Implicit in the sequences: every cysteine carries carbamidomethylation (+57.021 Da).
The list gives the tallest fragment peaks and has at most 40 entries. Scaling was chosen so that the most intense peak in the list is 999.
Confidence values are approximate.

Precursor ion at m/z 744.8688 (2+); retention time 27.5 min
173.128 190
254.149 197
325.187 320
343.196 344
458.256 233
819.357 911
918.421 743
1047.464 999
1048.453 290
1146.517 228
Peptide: AGLTVEVGNTDAEGR [0.90]
Calculated mass: 1487.7216 Da
Precursor error: +1.0 ppm
Share of listed intensity explained: 80%
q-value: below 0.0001
Source protein: Leucyl aminopeptidase (CCNA_03032, A0A0H3CDR6)
Residues: 304-318
Species: Caulobacter vibrioides
Fragment assignments: 325.19 b4-18 | 343.20 b4 | 819.36 y8 | 918.42 y9 | 1047.46 y10 | 1146.52 y11

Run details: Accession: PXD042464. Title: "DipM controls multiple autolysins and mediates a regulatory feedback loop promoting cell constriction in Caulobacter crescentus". This one is from Caulobacter vibrioides. For digestion, trypsin was used. Instrument: Q Exactive Plus; fragmentation: HCD.